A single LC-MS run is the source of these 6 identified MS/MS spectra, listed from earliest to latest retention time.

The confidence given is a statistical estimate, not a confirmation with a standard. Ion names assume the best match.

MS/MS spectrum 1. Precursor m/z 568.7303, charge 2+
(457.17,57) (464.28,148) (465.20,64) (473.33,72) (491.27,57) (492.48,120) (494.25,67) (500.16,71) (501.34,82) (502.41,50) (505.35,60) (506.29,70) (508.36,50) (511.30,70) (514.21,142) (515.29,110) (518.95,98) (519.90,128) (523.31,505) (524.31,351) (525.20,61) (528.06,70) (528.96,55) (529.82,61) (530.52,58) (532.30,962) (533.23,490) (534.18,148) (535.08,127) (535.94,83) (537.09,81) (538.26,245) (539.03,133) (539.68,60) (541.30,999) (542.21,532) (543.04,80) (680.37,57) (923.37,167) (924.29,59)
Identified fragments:
* 464.28 = y4
* 680.37 = y6 +DT
* 923.37 = y7 +Y[Phospho]
* 457.17 = b3 +VNY[Phospho]
* 924.29 = y7 iso1
Ranking: {"VNY[Phospho]DTTESK": "90%"}
Modified residues: phosphorylation on Y3
Chemical formula: C44H70N11O22P
Intensity explained: 7%
Bond coverage: 3 of 8
Stretches of unproven order: V1-N2, D4-T5, T6-K9

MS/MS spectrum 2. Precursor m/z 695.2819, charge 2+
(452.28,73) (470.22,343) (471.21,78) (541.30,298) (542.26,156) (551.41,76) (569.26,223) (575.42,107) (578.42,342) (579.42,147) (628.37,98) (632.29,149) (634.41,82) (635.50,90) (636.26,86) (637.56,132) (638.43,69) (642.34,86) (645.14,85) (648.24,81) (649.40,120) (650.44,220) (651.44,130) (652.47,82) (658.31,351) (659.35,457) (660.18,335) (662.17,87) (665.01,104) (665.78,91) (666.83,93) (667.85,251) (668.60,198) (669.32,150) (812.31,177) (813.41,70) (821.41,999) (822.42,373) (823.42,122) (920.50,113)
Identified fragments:
* 578.42 = y6
* 821.41 = y7 +Y[Phospho]
* 920.50 = y8 +V
* 575.42 = y11^2+ +DGG
* 470.22 = b5
* 569.26 = b6 +V
* 812.31 = b7 +Y[Phospho]
* 452.28 = b5-H2O
* 551.41 = b6-H2O
* 541.30 = a6
* 471.21 = b5 iso1
* 579.42 = y6 iso1
* 813.41 = b7 iso1
* 822.42 = y7 iso1
Ranking: {"[Gln->pyro-Glu]-QEDGGVY[Phospho]SSSGLK": "85%", "something else": "15%"}
Modified residues: cyclisation to pyroglutamate on the N-terminus and phosphorylation on Y7
Chemical formula: C55H85N14O26P
Intensity explained: 47%
Bond coverage: 4 of 12
Stretches of unproven order: Q1-E2, D3-G5, S8-K13

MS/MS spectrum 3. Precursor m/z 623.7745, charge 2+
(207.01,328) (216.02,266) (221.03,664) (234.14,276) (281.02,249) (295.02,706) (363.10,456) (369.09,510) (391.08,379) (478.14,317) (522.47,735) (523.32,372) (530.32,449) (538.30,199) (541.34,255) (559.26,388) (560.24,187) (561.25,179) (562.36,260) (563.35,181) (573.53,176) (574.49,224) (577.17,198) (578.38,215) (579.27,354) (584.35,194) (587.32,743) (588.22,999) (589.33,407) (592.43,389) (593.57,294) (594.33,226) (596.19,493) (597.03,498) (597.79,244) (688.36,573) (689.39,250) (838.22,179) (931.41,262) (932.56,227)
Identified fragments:
* 530.32 = y5
* 688.36 = y7 +AS
* 931.41 = y8 +Y[Phospho]
* 559.26 = b4
* 541.34 = b4-H2O
* 560.24 = b4 iso1
* 689.39 = y7 iso1
Ranking: {"DSLY[Phospho]ASGANLR": "90%"}
Modified residues: phosphorylation on Y4
Chemical formula: C49H80N15O21P
Intensity explained: 16%
Bond coverage: 3 of 10
Stretches of unproven order: D1-L3, A5-S6, G7-R11

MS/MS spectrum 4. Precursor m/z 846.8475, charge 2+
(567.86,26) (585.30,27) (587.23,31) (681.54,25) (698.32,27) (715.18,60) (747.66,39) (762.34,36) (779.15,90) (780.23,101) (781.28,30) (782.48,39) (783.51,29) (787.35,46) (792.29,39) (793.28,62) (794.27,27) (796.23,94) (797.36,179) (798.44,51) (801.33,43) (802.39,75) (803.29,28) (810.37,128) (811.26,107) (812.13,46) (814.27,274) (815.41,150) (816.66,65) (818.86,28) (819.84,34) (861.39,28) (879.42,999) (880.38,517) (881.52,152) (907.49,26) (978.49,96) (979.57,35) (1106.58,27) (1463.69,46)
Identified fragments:
* 782.48 = y6
* 879.42 = y7 +P
* 978.49 = y8 +V
* 1106.58 = y9 +Q
* 1463.69 = y11 +Y[Phospho]N
* 587.23 = b4
* 715.18 = b5 +Q
* 814.27 = b6 +V
* 861.39 = y7-H2O
* 698.32 = b5-NH3
* 797.36 = b6-NH3
* 796.23 = b6-H2O or y12^2+
* 798.44 = b6-NH3 iso1
* 815.41 = b6 iso1
* 880.38 = y7 iso1
* 979.57 = y8 iso1
Ranking: {"TQY[Phospho]NQVPSEDFER": "95%"}
Modified residues: phosphorylation on Y3
Chemical formula: C69H102N19O29P
Intensity explained: 67%
Bond coverage: 5 of 12
Stretches of unproven order: T1-Q2, Y3-N4, S8-R13

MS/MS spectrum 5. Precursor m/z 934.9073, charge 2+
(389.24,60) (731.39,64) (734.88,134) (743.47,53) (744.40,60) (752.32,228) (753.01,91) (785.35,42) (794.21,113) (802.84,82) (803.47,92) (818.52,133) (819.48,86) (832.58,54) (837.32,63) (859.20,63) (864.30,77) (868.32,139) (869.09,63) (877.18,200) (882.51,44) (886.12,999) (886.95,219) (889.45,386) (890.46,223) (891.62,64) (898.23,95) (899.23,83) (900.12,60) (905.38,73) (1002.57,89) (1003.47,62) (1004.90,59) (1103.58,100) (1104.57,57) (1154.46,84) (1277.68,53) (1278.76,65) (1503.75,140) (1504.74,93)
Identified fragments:
* 389.24 = y3 +TLR
* 731.39 = y5 +Y[Phospho]V
* 818.52 = y6 +S
* 889.45 = y7 +A
* 1002.57 = y8 +I
* 1103.58 = y9 +T
* 1277.68 = y11 +SS
* 1503.75 = y13 +PE
* 752.32 = y13^2+
* 802.84 = y14^2+ +T
* 743.47 = y13-H2O^2+
* 882.51 = b9-H3PO4
* 886.12 = parent-H3PO4^2+
* 819.48 = y6 iso1
* 890.46 = y7 iso1
* 1003.47 = y8 iso1
* 1104.57 = y9 iso1
* 1504.74 = y13 iso1
Ranking: {"S[Phospho]PTPESSTIASY[Phospho]VTLR": "90%", "SPT[Phospho]PESSTIASY[Phospho]VTLR": "5%"}
Localization is not certain.
Modified residues: phosphorylation on S1 and phosphorylation on Y12
Chemical formula: C74H123N19O33P2
Intensity explained: 60%
Bond coverage: 9 of 15
Stretches of unproven order: S1-P2, P4-E5, Y12-V13, T14-R16

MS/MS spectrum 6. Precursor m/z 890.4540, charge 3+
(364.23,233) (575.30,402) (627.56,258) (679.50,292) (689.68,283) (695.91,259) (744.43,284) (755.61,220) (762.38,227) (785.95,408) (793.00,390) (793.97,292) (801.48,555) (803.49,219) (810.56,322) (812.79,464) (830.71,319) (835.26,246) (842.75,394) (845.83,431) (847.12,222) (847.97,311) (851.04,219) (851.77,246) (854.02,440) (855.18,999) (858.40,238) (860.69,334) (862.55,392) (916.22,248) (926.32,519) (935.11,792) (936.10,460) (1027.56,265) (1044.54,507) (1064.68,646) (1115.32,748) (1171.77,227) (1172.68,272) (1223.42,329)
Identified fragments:
* 575.30 = y5
* 801.48 = y7 +LL
* 1044.54 = y8 +Y[Phospho]
* 1172.68 = y9 +Q
* 679.50 = y11^2+ +NA
* 1064.68 = y18^2+
* 1115.32 = y19^2+ +T
* 1171.77 = y20^2+ +I
* 935.11 = b16^2+
Ranking: {"IITITGTQDQIQNAQY[Phospho]LLQNSVK": "90%"}
Modified residues: phosphorylation on Y16
Chemical formula: C113H190N31O41P
Intensity explained: 30%
Bond coverage: 8 of 22
Stretches of unproven order: I1-T3, G6-Q12, N13-A14, Q19-K23

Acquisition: Organism: Homo sapiens. EGF-stimulated HEK293 cells; tryptic digestion; phosphopeptides enriched by PolyMAC after immunoprecipitation, or by PT66 pY antibody plus PolyMAC for global analysis; LC-MS/MS on LTQ Orbitrap Velos; Proteome Discoverer 2.2. Sample details: strain: HEK293 SHP2 knockout; material: cells; genotype: wild-type SHP2; treatment: EGF; extract: global, PT66 phosphotyrosine antibody and PolyMAC enrichment. The protease used was trypsin. How were the spectra acquired? On LTQ Orbitrap Velos, using CID. Fragment tolerance: 0.5 m/z.